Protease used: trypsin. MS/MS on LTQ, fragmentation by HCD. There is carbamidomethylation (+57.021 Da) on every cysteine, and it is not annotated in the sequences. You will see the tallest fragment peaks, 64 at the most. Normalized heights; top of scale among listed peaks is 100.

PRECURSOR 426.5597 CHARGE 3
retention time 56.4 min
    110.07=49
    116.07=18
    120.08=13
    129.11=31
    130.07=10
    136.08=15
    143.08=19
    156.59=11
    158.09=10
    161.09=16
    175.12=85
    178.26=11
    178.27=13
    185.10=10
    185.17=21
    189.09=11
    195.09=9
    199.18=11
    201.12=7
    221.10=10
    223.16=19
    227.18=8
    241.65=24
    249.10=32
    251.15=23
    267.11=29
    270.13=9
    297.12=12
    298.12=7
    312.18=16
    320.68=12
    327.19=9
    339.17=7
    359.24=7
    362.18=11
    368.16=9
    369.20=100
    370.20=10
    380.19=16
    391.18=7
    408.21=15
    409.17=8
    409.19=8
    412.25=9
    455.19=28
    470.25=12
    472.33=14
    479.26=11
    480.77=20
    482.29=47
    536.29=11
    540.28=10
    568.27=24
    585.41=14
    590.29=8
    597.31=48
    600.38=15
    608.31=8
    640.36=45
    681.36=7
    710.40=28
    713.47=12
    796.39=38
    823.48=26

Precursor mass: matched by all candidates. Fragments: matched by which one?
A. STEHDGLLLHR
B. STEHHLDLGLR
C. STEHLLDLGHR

Answer: C
Matches (b and y ions) = 8 for A, 6 for B and 17 for C.

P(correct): 99%
Marked peaks:
369.20  y(3)
175.12  y(1)
110.07  immonium H
597.31  y(5)
482.29  y(4)
796.39  b(7)
249.10  int. EH-H2O
267.11  int. EH
710.40  y(6)
455.19  b(4)
823.48  y(7)
241.65  y(4)²⁺
568.27  b(5)
251.15  int. HL
480.77  y(8)²⁺
223.16  int. HL-CO
380.19  int. EHL
312.18  y(2)
161.09  a(2)
479.26  int. HLLD
156.59  y(2)²⁺
189.09  b(2)
536.29  y(9)-H2O²⁺
199.18  int. LL-CO
362.18  int. EHL-H2O
540.28  a(5)
158.09  y(1)-NH3
185.10  y(3)²⁺
368.16  int. TEH
195.09  int. GH
412.25  y(7)²⁺
227.18  int. LL
681.36  b(6)